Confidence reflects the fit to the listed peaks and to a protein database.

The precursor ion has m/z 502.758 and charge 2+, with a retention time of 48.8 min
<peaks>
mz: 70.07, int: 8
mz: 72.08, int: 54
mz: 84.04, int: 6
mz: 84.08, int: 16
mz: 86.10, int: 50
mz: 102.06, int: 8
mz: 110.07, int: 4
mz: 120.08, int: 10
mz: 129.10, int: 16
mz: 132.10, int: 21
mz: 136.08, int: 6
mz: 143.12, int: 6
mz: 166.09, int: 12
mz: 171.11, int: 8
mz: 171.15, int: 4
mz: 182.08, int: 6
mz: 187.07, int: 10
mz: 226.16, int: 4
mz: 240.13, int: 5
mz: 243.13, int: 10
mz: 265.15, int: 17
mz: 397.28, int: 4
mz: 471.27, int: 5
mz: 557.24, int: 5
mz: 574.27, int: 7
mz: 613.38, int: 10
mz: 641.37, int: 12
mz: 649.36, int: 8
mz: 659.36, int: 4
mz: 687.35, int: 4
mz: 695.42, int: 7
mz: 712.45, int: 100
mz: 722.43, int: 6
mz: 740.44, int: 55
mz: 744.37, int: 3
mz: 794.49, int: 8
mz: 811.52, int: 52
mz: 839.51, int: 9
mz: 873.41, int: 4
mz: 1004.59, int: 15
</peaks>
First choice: KMAAGDIGEL
Chance of being right: 80%
Alternative assignments: KAMENIGEL (10%)
The evidence is split between these peptides.
Measured neutral mass: 1003.501 Da
Assignments, assuming the first: 132.10 is y1+; 574.27 is b6+; 687.35 is b7+; 744.37 is b8+; 873.41 is b9+; 243.13 is y2-H2O+; 557.24 is b6-NH3+; 659.36 is a7+; 84.04 is E-H2O immonium; 84.08 is K-NH3 immonium; 86.10 is L/I immonium; 102.06 is E immonium
Further peaks fit a co-eluting peptide: RAKDGLVVF, charge 2, m/z 502.80; its peaks: 166.09 is y1+; 265.15 is y2+; 471.27 is b4+; 641.37 is b6+; 649.36 is y6+; 740.44 is b7+; 839.51 is b8+

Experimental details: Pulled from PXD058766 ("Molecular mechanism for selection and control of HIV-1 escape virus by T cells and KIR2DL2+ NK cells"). Species in the dataset: Homo sapiens and Human immunodeficiency virus 1. Sample details: strain: CD4.221-C*12:02; material: B lymphoblastoid cells; treatment: HIV-1 NL4-3 PolV472A infection; genotype: virus Pol V472A mutant; time: 3 days post infection; extract: HLA class I peptides (W6/32 immunoprecipitation); fraction: even fraction pool. The experiment did not involve protease digestion of the sample. Recorded on Q Exactive HF.